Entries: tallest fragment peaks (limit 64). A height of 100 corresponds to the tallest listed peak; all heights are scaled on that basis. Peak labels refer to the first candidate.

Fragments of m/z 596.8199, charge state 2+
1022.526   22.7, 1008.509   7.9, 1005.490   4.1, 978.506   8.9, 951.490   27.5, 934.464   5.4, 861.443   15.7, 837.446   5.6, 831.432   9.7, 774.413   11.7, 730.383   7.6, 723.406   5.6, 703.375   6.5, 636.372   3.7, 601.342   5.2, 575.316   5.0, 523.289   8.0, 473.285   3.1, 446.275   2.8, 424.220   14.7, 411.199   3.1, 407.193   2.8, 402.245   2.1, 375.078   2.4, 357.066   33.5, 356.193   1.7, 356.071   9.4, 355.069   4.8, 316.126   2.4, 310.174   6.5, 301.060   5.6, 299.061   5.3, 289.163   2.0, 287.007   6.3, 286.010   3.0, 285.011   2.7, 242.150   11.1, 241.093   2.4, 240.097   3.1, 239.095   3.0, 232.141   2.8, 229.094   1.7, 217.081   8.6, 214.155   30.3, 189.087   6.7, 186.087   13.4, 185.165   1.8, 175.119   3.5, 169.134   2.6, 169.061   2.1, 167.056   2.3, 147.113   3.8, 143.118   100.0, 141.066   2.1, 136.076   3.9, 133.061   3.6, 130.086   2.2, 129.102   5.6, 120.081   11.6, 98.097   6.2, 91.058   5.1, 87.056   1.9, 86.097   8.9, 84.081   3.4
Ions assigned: 147.11 (y(1)), 310.17 (y(2)), 424.22 (y(3)), 523.29 (y(4)), 636.37 (y(5)), 723.41 (y(6)), 837.45 (y(7)), 951.49 (y(8)), 1022.53 (y(9)), 242.15 (b(2)), 356.19 (b(3)), 129.10 (y(1)-H2O), 130.09 (y(1)-NH3), 407.19 (y(3)-NH3), 934.46 (y(8)-NH3), 143.12 (a(1)), 214.16 (a(2)), 186.09 (internal-AN), 229.09 (internal-NN), 316.13 (internal-NNS), 84.08 (imm(K-NH3)), 86.10 (imm(L/I)), 87.06 (imm(N)), 136.08 (imm(Y))
Interpretation: [+57.0215]-IANNSLVNYK [0.85]
Mods: carbamidomethylation on the N-terminus | Molecular formula: C52H85N15O17 | Monoisotopic mass: 1191.6248 Da | Bond coverage: 9 of 9 | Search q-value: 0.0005 | Protein: Esterase (Fjoh_0827, A5FLR2) | Location: 220-229 | Taxon: Flavobacterium johnsoniae | Neutral mass: 1191.625 Da | Residues the ladder does not order: none

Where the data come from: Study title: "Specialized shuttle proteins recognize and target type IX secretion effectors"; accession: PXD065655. The sample analysed here came from Flavobacterium johnsoniae. The sample: strain: CJ1827 (streptomycin-resistant derivative of ATCC 17061); material: cell lysate; medium: Casitone Yeast Extract (CYE); extract: anti-GFP co-immunoprecipitation after DSSO cross-linking. Digest: trypsin. Note that the instrument was Q Exactive Plus. Multiply charged fragments may be listed at their singly charged m/z, since the data were charge-deconvoluted.